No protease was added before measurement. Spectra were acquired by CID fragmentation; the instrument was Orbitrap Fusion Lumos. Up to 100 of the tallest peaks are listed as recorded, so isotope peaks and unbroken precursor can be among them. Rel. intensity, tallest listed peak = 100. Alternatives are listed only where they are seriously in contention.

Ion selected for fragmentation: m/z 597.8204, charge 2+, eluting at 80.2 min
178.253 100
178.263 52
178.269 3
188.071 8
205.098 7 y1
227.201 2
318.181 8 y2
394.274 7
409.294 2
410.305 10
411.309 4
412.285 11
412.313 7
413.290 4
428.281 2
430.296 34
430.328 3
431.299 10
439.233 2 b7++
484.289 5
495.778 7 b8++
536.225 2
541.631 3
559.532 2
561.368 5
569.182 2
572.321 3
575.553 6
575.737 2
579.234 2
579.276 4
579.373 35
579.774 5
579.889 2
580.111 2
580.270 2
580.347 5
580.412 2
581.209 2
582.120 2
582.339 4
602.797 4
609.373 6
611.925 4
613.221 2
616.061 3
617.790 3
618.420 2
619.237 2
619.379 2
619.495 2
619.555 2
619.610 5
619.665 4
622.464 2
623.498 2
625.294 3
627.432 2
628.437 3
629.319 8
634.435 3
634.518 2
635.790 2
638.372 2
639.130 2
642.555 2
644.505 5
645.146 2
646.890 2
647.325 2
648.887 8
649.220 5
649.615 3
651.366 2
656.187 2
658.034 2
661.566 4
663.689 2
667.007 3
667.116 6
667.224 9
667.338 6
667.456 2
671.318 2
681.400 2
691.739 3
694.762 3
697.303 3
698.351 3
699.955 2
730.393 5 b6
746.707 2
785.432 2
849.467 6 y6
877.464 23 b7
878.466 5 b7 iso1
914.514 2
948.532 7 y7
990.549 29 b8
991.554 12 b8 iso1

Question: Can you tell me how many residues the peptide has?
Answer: Its length is 9 residues.

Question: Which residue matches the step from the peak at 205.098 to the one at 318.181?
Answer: A residue mass of 113.084, that of leucine or isoleucine (L/I), matches the observed gap of 113.083.

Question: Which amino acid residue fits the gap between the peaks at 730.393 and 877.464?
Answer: The spacing of 147.071 matches phenylalanine (F), whose residue mass is 147.068.

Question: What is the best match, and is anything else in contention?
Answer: M[+15.9949]VVDRLFLW
Confidence: confident, 99%